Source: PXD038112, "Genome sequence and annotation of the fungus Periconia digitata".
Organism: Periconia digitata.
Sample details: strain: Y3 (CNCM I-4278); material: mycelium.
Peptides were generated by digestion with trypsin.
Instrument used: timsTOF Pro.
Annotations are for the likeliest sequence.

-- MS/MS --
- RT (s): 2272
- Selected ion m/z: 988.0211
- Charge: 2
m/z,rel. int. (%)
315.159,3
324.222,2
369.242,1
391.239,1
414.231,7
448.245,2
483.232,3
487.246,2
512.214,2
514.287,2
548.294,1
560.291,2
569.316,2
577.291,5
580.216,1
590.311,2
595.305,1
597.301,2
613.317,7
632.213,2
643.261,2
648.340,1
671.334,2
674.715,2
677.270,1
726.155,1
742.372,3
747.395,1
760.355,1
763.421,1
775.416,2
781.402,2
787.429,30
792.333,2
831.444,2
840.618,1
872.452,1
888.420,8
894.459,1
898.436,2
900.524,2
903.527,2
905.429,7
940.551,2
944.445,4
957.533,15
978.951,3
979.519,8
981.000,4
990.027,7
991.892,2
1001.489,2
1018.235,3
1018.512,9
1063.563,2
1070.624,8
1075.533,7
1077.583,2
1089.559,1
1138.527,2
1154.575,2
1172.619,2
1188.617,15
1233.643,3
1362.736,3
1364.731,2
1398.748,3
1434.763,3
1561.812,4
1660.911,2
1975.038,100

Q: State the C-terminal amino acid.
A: Residue: lysine (K).

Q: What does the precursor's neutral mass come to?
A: By the relation M = (m/z − 1.00728) × 2, M is 1974.028 Da.

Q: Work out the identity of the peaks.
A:
y3	391.239
y4	448.245
y5	577.291
y7	787.429
y8	900.524
y9	957.533
y10	1070.624
y12	1362.736
y14	1561.812
y14²⁺	781.402
y15	1660.911
b3	315.159
b4	414.231
b6	613.317
b7	742.372
b8	905.429
b9	1018.512
b10	1075.533
b11	1188.617
b13	1398.748
b6-H2O	595.305
b9-NH3	1001.489
precursor-NH3²⁺	979.519
precursor	1975.038

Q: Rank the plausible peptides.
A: LSNVQAEYLGLPIEGPFK
Probability correct: 99%
Also possible: -

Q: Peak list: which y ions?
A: y3, y4, y5, y7, y8, y9, y10, y12, y14 and y15.

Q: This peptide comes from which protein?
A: Adenosylhomocysteinase (PDIGIT_LOCUS579, A0A9W4XDB4), residues 480 to 497.

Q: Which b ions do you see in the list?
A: b3, b4, b6, b7, b8, b9, b10, b11 and b13.